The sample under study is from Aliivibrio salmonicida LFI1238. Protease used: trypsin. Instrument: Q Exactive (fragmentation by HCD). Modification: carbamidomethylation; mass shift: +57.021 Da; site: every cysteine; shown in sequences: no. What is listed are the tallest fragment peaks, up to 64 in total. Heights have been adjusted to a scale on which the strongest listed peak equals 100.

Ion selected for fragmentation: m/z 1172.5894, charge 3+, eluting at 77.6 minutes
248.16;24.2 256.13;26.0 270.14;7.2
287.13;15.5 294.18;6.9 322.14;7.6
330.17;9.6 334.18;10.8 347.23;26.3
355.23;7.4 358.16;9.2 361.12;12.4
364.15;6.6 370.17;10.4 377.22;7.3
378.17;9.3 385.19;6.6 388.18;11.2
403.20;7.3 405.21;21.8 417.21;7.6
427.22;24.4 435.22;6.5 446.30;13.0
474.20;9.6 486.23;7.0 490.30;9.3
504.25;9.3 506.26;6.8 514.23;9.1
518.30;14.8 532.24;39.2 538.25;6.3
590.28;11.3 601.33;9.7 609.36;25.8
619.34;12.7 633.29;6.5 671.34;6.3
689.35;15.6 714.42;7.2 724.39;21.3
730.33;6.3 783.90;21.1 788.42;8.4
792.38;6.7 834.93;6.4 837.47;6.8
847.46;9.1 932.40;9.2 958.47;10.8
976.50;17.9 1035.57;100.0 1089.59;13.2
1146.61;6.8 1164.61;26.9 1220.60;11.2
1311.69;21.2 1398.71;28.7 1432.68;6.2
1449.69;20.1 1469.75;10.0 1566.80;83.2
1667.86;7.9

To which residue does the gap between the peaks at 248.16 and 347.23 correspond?
Measured gap 99.07 versus residue mass 99.07: a match to valine (V).

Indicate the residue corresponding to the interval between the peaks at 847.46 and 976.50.
The spacing comes out at 129.04. That corresponds to glutamate (E), residue mass 129.04.

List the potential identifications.
LAIGYTLDELMNDITGGATPASFEPTIDYVVTK - secure

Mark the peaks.
248.16 -> y2, 256.13 -> int(PAS), 270.14 -> int(ATP), 287.13 -> int(TGGA), 322.14 -> int(GYT), 330.17 -> int(TLD), 334.18 -> int(IGY), 347.23 -> y3, 355.23 -> b4, 358.16 -> int(LDE), 361.12 -> int(MND), 364.15 -> int(SFE), 378.17 -> int(DYV), 403.20 -> int(PASF), 405.21 -> int(AIGY), 427.22 -> int(PTID), 435.22 -> int(IGYT), 446.30 -> y4, 474.20 -> int(LMND), 490.30 -> a5, 518.30 -> b5, 532.24 -> int(PASFE), 590.28 -> int(PTIDY), 601.33 -> b6-H2O, 609.36 -> y5, 619.34 -> b6, 689.35 -> int(PTIDYV), 714.42 -> b7-H2O, 724.39 -> y6, 783.90 -> y14 2+, 837.47 -> y7, 847.46 -> b8, 976.50 -> b9, 1035.57 -> y9, 1089.59 -> b10, 1146.61 -> y10-H2O, 1164.61 -> y10, 1311.69 -> y11, 1398.71 -> y12, 1432.68 -> b13-NH3, 1449.69 -> b13, 1469.75 -> y13, 1566.80 -> y14, 1667.86 -> y15

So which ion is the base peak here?
m/z 1035.57 represents y9, namely the last 9 residues (PTIDYVVTK), charge 1+.

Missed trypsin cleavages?
The peptide contains none.

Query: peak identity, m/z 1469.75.
Ion: y13. m/z: 1469.75. Corresponds to the last 13 residues (ASFEPTIDYVVTK), charge 1+.

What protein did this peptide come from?
Carbamoyl phosphate synthase large chain (carB, B6END0), residues 326 to 358.